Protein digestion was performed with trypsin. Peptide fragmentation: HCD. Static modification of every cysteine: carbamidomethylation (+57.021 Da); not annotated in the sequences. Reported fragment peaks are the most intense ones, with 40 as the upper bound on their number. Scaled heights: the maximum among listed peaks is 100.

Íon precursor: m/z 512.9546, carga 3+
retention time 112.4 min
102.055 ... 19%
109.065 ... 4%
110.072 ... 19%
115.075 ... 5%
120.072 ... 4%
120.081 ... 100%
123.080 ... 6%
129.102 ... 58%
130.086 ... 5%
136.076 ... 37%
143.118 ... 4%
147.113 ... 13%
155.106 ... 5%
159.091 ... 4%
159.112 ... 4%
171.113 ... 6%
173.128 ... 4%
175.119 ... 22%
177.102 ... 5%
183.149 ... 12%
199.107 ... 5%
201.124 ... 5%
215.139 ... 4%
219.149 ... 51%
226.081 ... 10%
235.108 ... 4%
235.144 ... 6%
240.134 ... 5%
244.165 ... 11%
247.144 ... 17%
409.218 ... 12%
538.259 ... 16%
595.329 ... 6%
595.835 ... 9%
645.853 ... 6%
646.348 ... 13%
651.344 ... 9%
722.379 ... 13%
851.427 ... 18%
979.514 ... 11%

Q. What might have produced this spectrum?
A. FVTPLKEALEAYR [99%]

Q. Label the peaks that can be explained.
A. 102.06 = imm. E, 120.08 = imm. F, 136.08 = imm. Y, 171.11 = internal-TP-CO, 173.13 = internal-VT-CO, 175.12 = y1, 199.11 = internal-TP, 201.12 = internal-VT, 219.15 = a2, 235.11 = internal-AY, 247.14 = b2, 409.22 = y3, 538.26 = y4, 595.33 = y10 2+, 645.85 = y11 2+, 651.34 = y5, 722.38 = y6, 851.43 = y7, 979.51 = y8

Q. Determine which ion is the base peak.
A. Peak at m/z 120.081, assigned imm. F: the immonium ion of phenylalanine.

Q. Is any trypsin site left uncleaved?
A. 1, after K6.

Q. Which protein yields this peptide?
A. DNA polymerase epsilon subunit 3 (POLE3, Q9NRF9), residues 81 to 93.